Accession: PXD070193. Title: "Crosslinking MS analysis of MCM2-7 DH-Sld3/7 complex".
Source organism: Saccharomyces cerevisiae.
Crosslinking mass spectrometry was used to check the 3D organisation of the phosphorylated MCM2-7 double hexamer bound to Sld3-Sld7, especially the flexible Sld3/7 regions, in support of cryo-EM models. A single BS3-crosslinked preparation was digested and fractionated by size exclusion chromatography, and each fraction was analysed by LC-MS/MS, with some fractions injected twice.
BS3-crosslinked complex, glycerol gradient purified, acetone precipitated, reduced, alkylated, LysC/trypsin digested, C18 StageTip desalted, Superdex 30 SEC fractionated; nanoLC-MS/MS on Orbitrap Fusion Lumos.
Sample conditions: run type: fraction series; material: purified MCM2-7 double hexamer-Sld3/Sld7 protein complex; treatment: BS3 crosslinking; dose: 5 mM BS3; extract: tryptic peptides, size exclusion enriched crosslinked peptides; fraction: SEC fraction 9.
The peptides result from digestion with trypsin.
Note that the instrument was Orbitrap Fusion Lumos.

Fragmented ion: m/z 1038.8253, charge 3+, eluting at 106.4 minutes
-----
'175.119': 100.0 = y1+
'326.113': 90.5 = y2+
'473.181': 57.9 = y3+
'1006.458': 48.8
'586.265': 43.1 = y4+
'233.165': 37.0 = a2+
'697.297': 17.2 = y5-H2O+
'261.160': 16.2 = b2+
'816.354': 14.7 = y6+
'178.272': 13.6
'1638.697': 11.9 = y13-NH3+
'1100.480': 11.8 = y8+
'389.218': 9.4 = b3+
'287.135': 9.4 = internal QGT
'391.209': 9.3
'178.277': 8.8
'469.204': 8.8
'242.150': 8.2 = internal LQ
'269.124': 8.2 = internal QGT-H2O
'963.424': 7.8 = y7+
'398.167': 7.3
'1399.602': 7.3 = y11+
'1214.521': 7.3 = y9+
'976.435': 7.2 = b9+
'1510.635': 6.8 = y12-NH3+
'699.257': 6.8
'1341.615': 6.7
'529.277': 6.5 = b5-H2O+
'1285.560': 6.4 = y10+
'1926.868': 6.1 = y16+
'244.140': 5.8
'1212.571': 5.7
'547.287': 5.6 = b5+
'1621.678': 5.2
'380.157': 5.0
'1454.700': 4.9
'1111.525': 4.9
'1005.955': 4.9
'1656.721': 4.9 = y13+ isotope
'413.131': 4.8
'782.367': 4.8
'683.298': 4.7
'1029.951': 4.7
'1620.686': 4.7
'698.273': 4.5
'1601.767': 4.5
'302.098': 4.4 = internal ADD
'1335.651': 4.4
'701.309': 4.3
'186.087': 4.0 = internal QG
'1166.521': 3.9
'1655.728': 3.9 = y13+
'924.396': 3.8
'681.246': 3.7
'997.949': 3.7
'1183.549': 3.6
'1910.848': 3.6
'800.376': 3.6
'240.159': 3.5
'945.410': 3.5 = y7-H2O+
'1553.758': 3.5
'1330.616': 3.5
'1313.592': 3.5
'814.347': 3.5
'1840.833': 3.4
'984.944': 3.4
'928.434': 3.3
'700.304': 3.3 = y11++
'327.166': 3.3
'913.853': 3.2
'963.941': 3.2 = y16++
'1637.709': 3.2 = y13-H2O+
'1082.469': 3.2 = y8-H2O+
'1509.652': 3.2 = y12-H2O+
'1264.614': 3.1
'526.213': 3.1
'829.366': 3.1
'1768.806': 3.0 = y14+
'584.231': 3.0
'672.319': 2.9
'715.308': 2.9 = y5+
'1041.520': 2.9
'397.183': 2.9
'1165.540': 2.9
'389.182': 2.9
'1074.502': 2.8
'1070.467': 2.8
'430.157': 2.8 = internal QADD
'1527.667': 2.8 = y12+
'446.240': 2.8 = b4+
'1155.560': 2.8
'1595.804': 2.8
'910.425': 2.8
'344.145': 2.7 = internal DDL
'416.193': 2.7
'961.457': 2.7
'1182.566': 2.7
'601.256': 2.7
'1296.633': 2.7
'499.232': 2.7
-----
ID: FLQGTQADDLVSAIQQNANHFTELFC(triox)R - 0.90
Calculated mass: 3113.4513 Da
Mass error: +0.9 ppm
Share of listed intensity explained: 64%
Bonds covered: 20 of 26
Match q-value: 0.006
Taxon: Saccharomyces cerevisiae
Precursor neutral mass: 3113.454 Da